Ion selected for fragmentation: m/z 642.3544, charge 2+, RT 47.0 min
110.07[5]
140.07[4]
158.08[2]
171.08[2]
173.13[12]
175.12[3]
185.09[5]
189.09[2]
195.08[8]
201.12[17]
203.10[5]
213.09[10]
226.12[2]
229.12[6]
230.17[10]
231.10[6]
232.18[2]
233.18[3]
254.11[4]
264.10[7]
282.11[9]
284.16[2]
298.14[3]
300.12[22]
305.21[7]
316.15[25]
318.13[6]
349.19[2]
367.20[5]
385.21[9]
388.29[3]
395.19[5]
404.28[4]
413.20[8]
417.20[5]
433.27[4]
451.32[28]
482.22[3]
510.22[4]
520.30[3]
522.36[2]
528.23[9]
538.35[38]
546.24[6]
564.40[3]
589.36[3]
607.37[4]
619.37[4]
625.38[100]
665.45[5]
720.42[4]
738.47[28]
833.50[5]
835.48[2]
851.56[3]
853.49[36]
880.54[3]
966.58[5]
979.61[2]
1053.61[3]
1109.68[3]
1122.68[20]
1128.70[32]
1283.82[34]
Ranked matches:
* ETSLDISSK[TMTpro]: firm
Calculated mass: 1282.6941 Da | Precursor error: +0.1 ppm | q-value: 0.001 | Order taken from the database: E1-T2
Peak labels:
y1 451.32
y2 538.35
y3 625.38
y4 738.47
y5 853.49
y6 966.58
y7 1053.61
b2 231.10
b3 318.13
b5 546.24
y3-H2O 607.37
y5-H2O 835.48
b2-H2O 213.09
b3-H2O 300.12
b4-H2O 413.20
b5-H2O 528.23
a2 203.10
internal TS-H2O 171.08
internal SL-CO 173.13
internal TS 189.09
internal SL 201.12
internal LD 229.12
internal SLD-H2O 298.14
internal SLD 316.15
internal TSLD 417.20
intact tag 305.21

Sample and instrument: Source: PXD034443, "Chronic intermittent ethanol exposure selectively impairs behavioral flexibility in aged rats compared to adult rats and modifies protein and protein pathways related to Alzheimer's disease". Organism of origin: Rattus norvegicus. Sample conditions: material: hippocampus; time: young adult (8 weeks old at start); tmt mix: ethanol gavage and water gavage rats; fraction: 12. Enzymatic digestion was performed using trypsin. Mass spectrometer used: Q Exactive HF.